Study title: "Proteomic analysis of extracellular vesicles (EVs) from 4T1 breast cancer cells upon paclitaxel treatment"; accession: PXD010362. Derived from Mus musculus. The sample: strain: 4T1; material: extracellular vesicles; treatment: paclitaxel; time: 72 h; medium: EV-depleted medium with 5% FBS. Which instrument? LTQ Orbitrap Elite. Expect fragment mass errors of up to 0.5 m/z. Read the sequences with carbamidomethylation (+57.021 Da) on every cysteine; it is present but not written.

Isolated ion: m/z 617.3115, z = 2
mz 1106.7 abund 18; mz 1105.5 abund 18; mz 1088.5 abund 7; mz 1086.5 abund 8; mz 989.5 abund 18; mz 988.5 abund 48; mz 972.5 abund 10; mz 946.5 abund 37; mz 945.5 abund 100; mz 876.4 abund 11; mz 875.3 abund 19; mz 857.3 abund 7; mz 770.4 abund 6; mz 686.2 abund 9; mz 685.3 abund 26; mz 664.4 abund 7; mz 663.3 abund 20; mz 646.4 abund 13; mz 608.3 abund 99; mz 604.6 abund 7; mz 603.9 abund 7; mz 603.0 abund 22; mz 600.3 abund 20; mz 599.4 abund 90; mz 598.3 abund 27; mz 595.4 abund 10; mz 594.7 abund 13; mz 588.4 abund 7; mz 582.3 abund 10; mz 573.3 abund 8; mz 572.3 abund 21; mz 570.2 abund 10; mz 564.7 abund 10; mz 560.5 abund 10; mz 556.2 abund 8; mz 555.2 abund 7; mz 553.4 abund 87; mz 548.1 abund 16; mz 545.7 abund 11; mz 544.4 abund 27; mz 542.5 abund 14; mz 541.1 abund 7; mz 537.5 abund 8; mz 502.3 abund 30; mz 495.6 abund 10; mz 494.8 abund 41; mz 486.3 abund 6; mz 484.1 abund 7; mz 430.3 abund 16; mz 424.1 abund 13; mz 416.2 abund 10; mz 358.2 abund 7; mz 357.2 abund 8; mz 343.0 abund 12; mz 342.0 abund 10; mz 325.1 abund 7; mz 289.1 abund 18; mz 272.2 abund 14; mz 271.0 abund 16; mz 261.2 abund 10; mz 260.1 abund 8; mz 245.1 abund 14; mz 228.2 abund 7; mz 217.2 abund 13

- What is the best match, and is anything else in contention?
  KCPSDTEGLVK
Probability correct: 0.99

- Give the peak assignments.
  228.2 (y2-H2O); 261.2 (a2); 271.0 (b2-H2O); 289.1 (b2); 416.2 (y4); 494.8 (b9^2); 544.4 (b10^2 or y10-H2O^2); 553.4 (y10^2); 570.2 (b5-H2O); 588.4 (b5); 608.3 (p-H2O^2); 646.4 (y6); 857.3 (b8-H2O); 875.3 (b8); 876.4 (b8+i); 945.5 (y9); 946.5 (y9+i); 988.5 (b9); 989.5 (b9+i); 1088.5 (y10-NH3); 1105.5 (y10)

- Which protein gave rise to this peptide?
  Myelin protein zero-like protein 1 (Mpzl1, Q3TEW6), residues 218 to 228.

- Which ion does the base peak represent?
  m/z 945.5 is identified as y9, representing the last 9 residues (PSDTEGLVK), charge 1+.

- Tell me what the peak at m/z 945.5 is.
  The peak at m/z 945.5 is assigned to y9, which represents the last 9 residues (PSDTEGLVK), charge 1+.